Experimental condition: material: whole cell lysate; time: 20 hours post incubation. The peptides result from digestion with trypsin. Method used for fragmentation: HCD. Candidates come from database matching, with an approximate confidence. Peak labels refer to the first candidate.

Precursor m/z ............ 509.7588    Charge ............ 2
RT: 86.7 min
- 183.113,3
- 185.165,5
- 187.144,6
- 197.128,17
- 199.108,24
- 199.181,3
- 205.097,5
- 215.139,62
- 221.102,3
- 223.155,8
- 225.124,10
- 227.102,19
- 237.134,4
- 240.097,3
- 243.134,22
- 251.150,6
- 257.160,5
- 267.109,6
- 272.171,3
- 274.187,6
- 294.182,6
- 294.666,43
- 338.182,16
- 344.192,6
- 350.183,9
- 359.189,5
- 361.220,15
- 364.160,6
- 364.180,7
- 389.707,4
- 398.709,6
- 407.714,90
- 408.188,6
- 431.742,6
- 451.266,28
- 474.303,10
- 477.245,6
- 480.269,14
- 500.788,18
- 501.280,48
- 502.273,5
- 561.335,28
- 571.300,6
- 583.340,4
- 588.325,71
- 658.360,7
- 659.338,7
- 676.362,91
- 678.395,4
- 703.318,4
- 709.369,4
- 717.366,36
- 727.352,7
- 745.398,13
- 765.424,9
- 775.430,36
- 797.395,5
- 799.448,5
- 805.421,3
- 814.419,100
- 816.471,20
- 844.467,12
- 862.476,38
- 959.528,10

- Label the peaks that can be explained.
  205.10 is b2+ | 294.67 is y4++ | 338.18 is y2+ | 350.18 is y5-H2O++ | 359.19 is y5++ | 364.16 is internal-PEH | 398.71 is y6-H2O++ | 407.71 is y6++ | 451.27 is y3+ | 477.25 is internal-PEHL | 571.30 is y4-NH3+ | 588.33 is y4+ | 717.37 is y5+ | 797.40 is y6-NH3+ | 814.42 is y6+

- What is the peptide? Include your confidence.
  1. GFPEHLYR (prob. 98%)